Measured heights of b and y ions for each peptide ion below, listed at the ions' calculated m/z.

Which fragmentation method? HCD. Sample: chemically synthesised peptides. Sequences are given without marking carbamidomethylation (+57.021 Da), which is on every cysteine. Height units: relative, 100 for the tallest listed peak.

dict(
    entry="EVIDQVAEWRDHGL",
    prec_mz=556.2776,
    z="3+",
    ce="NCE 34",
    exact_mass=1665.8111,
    mz_array=np.array([132.102, 189.123, 229.118, 326.182, 392.198, 441.209, 456.720, 492.238, 541.773, 605.802, 663.315, 719.857, 769.392, 783.390, 912.432, 983.469, 1082.538, 1210.596, 1325.623]),
    intensity_array=np.array([6.6, 8.9, 57.5, 12.9, 11.9, 6.1, 9.8, 44.9, 38.1, 19.7, 88.5, 35.4, 2.5, 48.9, 41.0, 100.0, 34.4, 3.3, 2.9]),
    annotation=["y1+", "y2+", "b2+", "y3+", "y6++", "y4+", "y7++", "y8++", "y9++", "y10++", "y11++", "y12++", "y13++", "y6+", "y7+", "y8+", "y9+", "y10+", "y11+"]
)

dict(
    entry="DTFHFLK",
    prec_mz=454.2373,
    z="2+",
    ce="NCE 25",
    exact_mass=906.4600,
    mz_array=np.array([147.113, 217.082, 260.197, 272.666, 324.642, 346.200, 364.150, 381.184, 396.724, 407.265, 501.209, 544.324, 648.278, 691.393, 761.362, 792.440]),
    intensity_array=np.array([64.7, 48.9, 18.1, 6.2, 0.7, 62.8, 1.0, 0.7, 96.2, 43.0, 28.5, 67.6, 43.0, 100.0, 38.3, 2.9]),
    annotation=["y1+", "b2+", "y2+", "y4++", "b5++", "y5++", "b3+", "b6++", "y6++", "y3+", "b4+", "y4+", "b5+", "y5+", "b6+", "y6+"]
)

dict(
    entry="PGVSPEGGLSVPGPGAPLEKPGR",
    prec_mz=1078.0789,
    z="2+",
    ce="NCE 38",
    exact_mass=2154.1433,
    mz_array=np.array([155.081, 175.119, 232.140, 254.150, 329.193, 341.182, 438.235, 457.288, 539.804, 567.277, 586.331, 588.330, 624.299, 681.320, 794.404, 796.468, 867.505, 881.436, 924.526, 962.512, 980.505, 1021.579, 1078.600, 1175.653, 1274.722, 1361.754, 1474.838, 1531.859, 1588.881, 1717.923, 1814.976, 1902.008]),
    intensity_array=np.array([24.8, 6.8, 1.5, 13.1, 31.6, 15.0, 2.4, 29.5, 0.6, 5.0, 3.8, 2.5, 1.8, 3.5, 5.1, 18.2, 4.0, 5.1, 2.0, 3.4, 1.9, 9.1, 11.5, 100.0, 7.5, 12.4, 2.4, 2.8, 5.8, 1.1, 5.1, 0.8]),
    annotation=["b2+", "y1+", "y2+", "b3+", "y3+", "b4+", "b5+", "y4+", "y11++", "b6+", "y5+", "y12++", "b7+", "b8+", "b9+", "y7+", "y8+", "b10+", "y9+", "b21++", "b11+", "y10+", "y11+", "y12+", "y13+", "y14+", "y15+", "y16+", "y17+", "y18+", "y19+", "y20+"]
)

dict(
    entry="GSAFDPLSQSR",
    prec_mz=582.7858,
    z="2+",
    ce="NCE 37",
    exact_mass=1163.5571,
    mz_array=np.array([145.061, 175.119, 216.098, 262.151, 344.193, 363.166, 390.210, 401.706, 477.242, 575.246, 590.326, 687.378, 802.405, 949.474, 1020.511]),
    intensity_array=np.array([2.9, 3.9, 7.4, 3.3, 10.5, 0.7, 2.8, 0.3, 14.6, 0.1, 7.2, 100.0, 14.5, 4.7, 1.2]),
    annotation=["b2+", "y1+", "b3+", "y2+", "y6++", "b4+", "y3+", "y7++", "y4+", "b6+", "y5+", "y6+", "y7+", "y8+", "y9+"]
)

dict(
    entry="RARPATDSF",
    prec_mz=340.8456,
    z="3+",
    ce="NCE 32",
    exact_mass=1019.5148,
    mz_array=np.array([166.086, 192.627, 241.153, 276.672, 327.196, 384.709, 428.225]),
    intensity_array=np.array([20.5, 3.2, 0.9, 4.2, 5.7, 100.0, 5.5]),
    annotation=["y1+", "b3++", "b4++", "b5++", "b6++", "b7++", "b8++"]
)

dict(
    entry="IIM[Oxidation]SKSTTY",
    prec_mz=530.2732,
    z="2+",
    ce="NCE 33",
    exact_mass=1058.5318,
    mz_array=np.array([182.081, 227.175, 283.129, 374.211, 417.189, 471.209, 473.731, 599.304, 686.336, 833.371, 946.455]),
    intensity_array=np.array([100.0, 21.5, 10.8, 9.3, 9.6, 2.0, 14.5, 10.6, 29.1, 62.4, 9.5]),
    annotation=["y1+", "b2+", "y2+", "b3+", "y7++", "y4+", "y8++", "y5+", "y6+", "y7+", "y8+"]
)

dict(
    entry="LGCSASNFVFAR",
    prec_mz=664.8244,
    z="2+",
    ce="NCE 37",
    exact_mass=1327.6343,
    mz_array=np.array([171.113, 175.119, 246.156, 331.143, 393.224, 418.175, 489.213, 492.293, 639.361, 753.404, 840.436, 911.473, 998.505, 1158.536, 1215.557]),
    intensity_array=np.array([22.2, 75.6, 21.4, 18.5, 42.0, 4.0, 5.9, 33.1, 28.9, 36.5, 100.0, 69.2, 97.9, 9.3, 36.8]),
    annotation=["b2+", "y1+", "y2+", "b3+", "y3+", "b4+", "b5+", "y4+", "y5+", "y6+", "y7+", "y8+", "y9+", "y10+", "y11+"]
)

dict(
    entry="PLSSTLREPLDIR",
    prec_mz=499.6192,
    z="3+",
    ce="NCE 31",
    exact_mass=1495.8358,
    mz_array=np.array([175.119, 211.144, 288.203, 298.176, 307.187, 385.208, 403.230, 442.745, 449.759, 486.256, 491.272, 506.301, 547.814, 556.825, 600.341, 605.327, 613.367, 643.857, 700.399, 742.409, 884.484]),
    intensity_array=np.array([6.6, 17.8, 98.8, 3.3, 0.6, 0.4, 0.7, 1.6, 0.3, 0.8, 1.0, 0.8, 0.8, 3.3, 7.4, 10.4, 3.9, 100.0, 52.1, 1.3, 1.3]),
    annotation=["y1+", "b2+", "y2+", "b3+", "y5++", "b4+", "y3+", "b8++", "y7++", "b5+", "b9++", "y8++", "b10++", "y9++", "y10++", "b11++", "y5+", "y11++", "y12++", "y6+", "b8+"]
)

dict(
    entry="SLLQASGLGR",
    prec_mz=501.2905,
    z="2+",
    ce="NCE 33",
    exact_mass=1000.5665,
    mz_array=np.array([175.119, 201.123, 232.140, 245.143, 280.661, 314.207, 344.690, 345.224, 401.233, 402.246, 442.266, 457.775, 489.278, 513.303, 560.315, 600.335, 688.374, 801.458, 914.542]),
    intensity_array=np.array([4.0, 66.0, 8.0, 2.0, 0.1, 12.1, 4.3, 2.5, 6.8, 15.0, 2.5, 0.2, 44.2, 1.8, 100.0, 0.2, 69.2, 39.7, 0.3]),
    annotation=["y1+", "b2+", "y2+", "y5++", "y6++", "b3+", "y7++", "y3+", "y8++", "y4+", "b4+", "y9++", "y5+", "b5+", "y6+", "b6+", "y7+", "y8+", "y9+"]
)

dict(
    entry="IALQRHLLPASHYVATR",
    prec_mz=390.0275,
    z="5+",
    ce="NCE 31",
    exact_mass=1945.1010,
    mz_array=np.array([175.119, 185.128, 240.482, 276.167, 278.177, 298.213, 305.171, 334.510, 347.204, 360.219, 373.701, 416.761, 417.217, 446.272, 452.735, 473.303, 501.262, 550.306, 557.804, 582.372, 588.001, 609.336, 614.346, 719.431, 746.394, 832.515, 833.426, 904.464, 945.599, 1001.516]),
    intensity_array=np.array([18.2, 12.0, 1.9, 8.1, 1.7, 0.9, 1.2, 16.4, 41.5, 80.4, 37.7, 33.2, 26.7, 65.0, 29.1, 5.2, 100.0, 5.1, 2.8, 12.8, 1.2, 80.9, 1.8, 48.2, 15.7, 10.3, 19.6, 15.1, 1.1, 1.9]),
    annotation=["y1+", "b2+", "b6+++", "y2+", "b7+++", "b3+", "y5++", "y9+++", "y3+", "b6++", "y6++", "b7++", "y7++", "y4+", "y8++", "b8++", "y9++", "y14+++", "y10++", "b5+", "y15+++", "y5+", "y11++", "b6+", "y6+", "b7+", "y7+", "y8+", "b8+", "y9+"]
)